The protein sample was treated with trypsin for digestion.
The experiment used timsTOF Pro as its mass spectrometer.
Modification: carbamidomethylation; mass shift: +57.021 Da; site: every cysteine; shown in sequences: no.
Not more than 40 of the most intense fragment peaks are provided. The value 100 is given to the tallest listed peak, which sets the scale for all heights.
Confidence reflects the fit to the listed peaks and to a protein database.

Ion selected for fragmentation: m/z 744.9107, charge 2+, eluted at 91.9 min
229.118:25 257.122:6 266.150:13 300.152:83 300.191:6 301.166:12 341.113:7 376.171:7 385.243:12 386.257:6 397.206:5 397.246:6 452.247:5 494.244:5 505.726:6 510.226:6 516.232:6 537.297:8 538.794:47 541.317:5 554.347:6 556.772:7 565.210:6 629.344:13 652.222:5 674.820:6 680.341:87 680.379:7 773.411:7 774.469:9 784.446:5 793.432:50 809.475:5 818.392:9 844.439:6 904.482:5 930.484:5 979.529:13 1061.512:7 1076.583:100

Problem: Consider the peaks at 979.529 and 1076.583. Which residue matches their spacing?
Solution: Measured gap 97.054 versus residue mass 97.053: a match to proline (P).

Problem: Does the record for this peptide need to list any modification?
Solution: No.

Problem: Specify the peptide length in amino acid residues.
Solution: A total of 14 residues.

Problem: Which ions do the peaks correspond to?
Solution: 1076.583 [y10], 680.341 [y6], 300.152 [b3], 793.432 [y7], 538.794 [y10(2+)], 229.118 [b2], 979.529 [y9], 376.171 [int. PMF], 397.246 [int. LPSV], 300.191 [int. SVL], 809.475 [b8], 452.247 [y4]

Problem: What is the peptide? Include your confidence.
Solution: VEALPSVLPMFSAK, near certain

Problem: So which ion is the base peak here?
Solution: Peak at m/z 1076.583, assigned y10: the last 10 residues (PSVLPMFSAK), charge 1+.